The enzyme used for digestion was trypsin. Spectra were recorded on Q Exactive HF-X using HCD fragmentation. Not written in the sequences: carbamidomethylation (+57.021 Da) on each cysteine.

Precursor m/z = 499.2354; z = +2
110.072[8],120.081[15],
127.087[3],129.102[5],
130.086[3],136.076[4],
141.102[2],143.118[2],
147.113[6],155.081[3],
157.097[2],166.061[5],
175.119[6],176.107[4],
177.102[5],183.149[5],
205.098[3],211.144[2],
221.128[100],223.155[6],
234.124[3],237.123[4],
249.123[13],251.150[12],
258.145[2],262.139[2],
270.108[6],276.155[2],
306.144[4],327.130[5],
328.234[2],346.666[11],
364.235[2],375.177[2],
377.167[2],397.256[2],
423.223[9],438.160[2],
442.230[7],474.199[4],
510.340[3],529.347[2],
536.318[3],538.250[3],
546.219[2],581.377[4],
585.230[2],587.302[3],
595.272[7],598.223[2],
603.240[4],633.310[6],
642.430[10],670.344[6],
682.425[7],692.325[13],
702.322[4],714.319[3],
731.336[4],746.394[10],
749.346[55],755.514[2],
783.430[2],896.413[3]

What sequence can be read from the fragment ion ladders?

Precursor (2+) at m/z 499.2354: neutral mass 996.456 Da.

y series, C-terminal end first, starting from the mass of water plus a proton (19.018):
y1 147.113: +128.095 = K
y2 276.155: +129.042 = E
y3 423.223: +147.068 = F
y4 538.250: +115.027 = D
y5 595.272: +57.022 = G
y6 692.325: +97.053 = P
y7 749.346: +57.021 = G
y8 896.413: +147.067 = F
How far from the last y ion to MH+? 101.05 = T

Reading the b ions from the N-terminus, with a proton (1.007) as the start:
b2 249.123: +248.116 = tentatively F + T, order unknown
b3 306.144: +57.021 = G

The matching sequence is TFGPGDFEK, which has a calculated mass of 996.455 Da.

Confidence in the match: near certain
Matched peaks: 147.113 (y1) | 276.155 (y2) | 423.223 (y3) | 538.250 (y4) | 595.272 (y5) | 692.325 (y6) | 346.666 (y6^2) | 749.346 (y7) | 375.177 (y7^2) | 896.413 (y8) | 249.123 (b2) | 306.144 (b3) | 129.102 (y1-H2O) | 130.086 (y1-NH3) | 258.145 (y2-H2O) | 731.336 (y7-H2O) | 221.128 (a2) | 127.087 (int. GP-CO) | 155.081 (int. GP) | 177.102 (int. FG-CO) | 205.098 (int. FG) | 270.108 (int. PGD) | 327.130 (int. GPGD) | 546.219 (int. PGDFE) | 120.081 (Imm-F)